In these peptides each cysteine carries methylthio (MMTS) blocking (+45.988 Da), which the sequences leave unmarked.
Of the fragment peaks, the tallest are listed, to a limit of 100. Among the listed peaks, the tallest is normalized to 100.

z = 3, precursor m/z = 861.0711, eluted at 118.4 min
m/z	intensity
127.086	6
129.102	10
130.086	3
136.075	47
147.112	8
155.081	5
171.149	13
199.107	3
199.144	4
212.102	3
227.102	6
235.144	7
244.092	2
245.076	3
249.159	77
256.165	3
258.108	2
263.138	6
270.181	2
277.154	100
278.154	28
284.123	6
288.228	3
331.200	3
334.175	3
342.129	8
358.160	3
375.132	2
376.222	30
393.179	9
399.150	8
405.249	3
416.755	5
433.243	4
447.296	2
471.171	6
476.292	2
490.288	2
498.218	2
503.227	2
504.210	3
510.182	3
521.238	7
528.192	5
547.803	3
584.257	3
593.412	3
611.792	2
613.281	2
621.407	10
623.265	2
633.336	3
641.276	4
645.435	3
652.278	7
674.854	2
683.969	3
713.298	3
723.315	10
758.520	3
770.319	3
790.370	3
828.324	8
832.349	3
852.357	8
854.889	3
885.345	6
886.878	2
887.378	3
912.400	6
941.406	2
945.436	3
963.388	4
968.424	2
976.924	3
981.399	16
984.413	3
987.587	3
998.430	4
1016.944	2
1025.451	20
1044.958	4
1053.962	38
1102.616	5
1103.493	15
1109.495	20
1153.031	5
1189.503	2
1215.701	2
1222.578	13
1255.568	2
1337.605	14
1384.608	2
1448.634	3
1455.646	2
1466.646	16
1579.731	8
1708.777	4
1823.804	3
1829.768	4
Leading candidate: LYVVGPEDELEDIKEEAMQDMK
Confidence: 99%
Mods: none
Chemical formula: C111H177N25O41S2
Precursor error: -2.3 ppm
Share of listed intensity explained: 82%
Order not shown by the fragments: L1-Y2
Annotation: 127.086 = int(GP-CO), 129.102 = y1-H2O, 130.086 = y1-NH3, 136.075 = immonium Y, 147.112 = y1, 155.081 = int(GP), 171.149 = int(VV-CO), 199.107 = int(PE-CO), 199.144 = int(VV), 227.102 = int(PE), 235.144 = int(YV-CO), 244.092 = int(QD), 245.076 = int(ED), 249.159 = a2, 256.165 = int(VVG), 263.138 = int(YV), 277.154 = b2, 278.154 = y2, 284.123 = int(GPE), 342.129 = int(PED), 358.160 = int(DEL), 375.132 = int(MQD), 376.222 = b3, 393.179 = y3, 399.150 = int(GPED), 471.171 = int(PEDE), 503.227 = y4-H2O, 504.210 = y4-NH3, 521.238 = y4, 584.257 = int(PEDEL), 611.792 = y10 2+, 652.278 = y5, 713.298 = int(PEDELE), 723.315 = y6, 790.370 = y13 2+, 852.357 = y7, 854.889 = y14 2+, 912.400 = y15 2+, 963.388 = y8-H2O, 976.924 = y16 2+, 981.399 = y8, 1016.944 = y17-NH3 2+, 1025.451 = y17 2+, 1044.958 = y18-H2O 2+, 1053.962 = y18 2+, 1103.493 = y19 2+, 1109.495 = y9, 1153.031 = y20 2+, 1222.578 = y10, 1337.605 = y11, 1448.634 = y12-H2O, 1466.646 = y12, 1579.731 = y13, 1708.777 = y14, 1823.804 = y15

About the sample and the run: Sample: Marchantia polymorpha. Protease: trypsin. The mass spectrometer used was Orbitrap Exploris 480, with HCD as the fragmentation method.